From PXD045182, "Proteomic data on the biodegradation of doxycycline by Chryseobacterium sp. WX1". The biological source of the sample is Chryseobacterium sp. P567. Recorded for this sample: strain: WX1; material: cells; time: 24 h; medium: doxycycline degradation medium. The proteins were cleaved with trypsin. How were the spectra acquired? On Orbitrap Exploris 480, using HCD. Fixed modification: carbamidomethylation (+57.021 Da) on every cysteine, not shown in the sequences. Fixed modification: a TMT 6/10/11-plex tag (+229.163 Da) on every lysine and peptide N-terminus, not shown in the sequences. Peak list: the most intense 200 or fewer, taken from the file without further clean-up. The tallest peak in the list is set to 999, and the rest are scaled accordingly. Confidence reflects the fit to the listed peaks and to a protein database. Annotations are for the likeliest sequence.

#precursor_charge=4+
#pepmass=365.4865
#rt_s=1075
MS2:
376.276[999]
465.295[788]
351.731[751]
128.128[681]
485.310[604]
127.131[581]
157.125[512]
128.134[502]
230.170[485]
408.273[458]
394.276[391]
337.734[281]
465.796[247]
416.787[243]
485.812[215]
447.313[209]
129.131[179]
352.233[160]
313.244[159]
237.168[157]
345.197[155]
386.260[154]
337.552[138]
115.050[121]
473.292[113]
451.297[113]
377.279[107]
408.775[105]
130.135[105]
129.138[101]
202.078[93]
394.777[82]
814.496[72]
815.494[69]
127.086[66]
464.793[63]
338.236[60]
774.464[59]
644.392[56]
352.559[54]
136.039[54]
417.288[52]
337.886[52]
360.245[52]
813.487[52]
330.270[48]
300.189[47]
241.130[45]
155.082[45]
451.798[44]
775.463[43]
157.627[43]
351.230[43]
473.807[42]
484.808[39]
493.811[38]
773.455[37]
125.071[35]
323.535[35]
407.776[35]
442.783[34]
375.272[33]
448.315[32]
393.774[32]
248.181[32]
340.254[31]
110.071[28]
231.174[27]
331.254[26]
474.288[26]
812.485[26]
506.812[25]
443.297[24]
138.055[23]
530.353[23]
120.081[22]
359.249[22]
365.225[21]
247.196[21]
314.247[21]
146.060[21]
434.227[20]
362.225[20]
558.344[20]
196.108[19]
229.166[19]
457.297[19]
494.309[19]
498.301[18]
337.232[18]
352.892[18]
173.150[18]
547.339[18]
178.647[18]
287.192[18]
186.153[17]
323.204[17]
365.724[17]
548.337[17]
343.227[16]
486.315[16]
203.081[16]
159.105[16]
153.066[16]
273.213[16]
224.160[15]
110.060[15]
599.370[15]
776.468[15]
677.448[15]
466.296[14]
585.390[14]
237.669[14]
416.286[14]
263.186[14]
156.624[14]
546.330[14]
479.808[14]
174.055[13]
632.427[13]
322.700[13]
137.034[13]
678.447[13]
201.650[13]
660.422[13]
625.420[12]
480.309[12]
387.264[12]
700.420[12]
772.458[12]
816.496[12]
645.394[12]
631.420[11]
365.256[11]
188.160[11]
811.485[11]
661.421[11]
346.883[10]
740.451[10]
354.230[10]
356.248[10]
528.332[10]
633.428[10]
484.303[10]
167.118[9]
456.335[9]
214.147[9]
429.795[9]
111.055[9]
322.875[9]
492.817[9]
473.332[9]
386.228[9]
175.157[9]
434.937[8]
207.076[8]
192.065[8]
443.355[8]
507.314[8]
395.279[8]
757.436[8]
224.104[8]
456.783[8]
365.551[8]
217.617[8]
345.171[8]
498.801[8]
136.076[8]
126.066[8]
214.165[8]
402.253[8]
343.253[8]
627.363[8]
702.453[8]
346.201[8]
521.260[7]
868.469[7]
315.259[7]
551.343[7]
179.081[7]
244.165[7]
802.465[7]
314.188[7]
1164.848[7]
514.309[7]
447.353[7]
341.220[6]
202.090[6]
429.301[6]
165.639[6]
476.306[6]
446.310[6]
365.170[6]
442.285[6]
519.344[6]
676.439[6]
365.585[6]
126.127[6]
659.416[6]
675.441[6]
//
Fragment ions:
  376.276 y1 +K
  447.313 y2 +A
  224.160 y2++
  530.353 y3 +T(-18.01)
  644.392 y4 +N
  322.700 y4++
  345.197 b1 +D
  702.453 b2 +K
  351.731 b2++
  408.273 b3++ +I
  465.295 b4++ +N
  506.812 b5++ +T(-18.01)
  359.249 y1-NH3
  429.301 y2-H2O
  627.363 y4-NH3
  314.188 y4-NH3++
  740.451 y5-NH3
  456.783 b4-NH3++
  498.301 b5-NH3++
  585.390 KIN internal
  230.170 tag ion
  126.127 reporter
  127.131 reporter
  128.128 reporter
  128.134 reporter
  129.131 reporter
  129.138 reporter
  130.135 reporter
  231.174 tag ion iso1
  346.201 b1 iso1
  352.233 b2++ iso1
  377.279 y1 iso1
  408.775 b3++ iso1
  448.315 y2 iso1
  465.796 b4++ iso1
  466.296 b4++ iso2
  498.801 b5-NH3++ iso1
  507.314 b5++ iso1
  645.394 y4 iso1
Rank 1: DKINT(-18.01)AK [90%]
Modified residues: dehydration on T5
Calculated monoisotopic mass: 1457.9174 Da
Precursor error: -0.4 ppm
Share of listed intensity explained: 53%
Backbone bonds with an ion: 6 of 6
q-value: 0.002
Precursor neutral mass: 1457.917 Da
Residues whose order the peaks leave open: none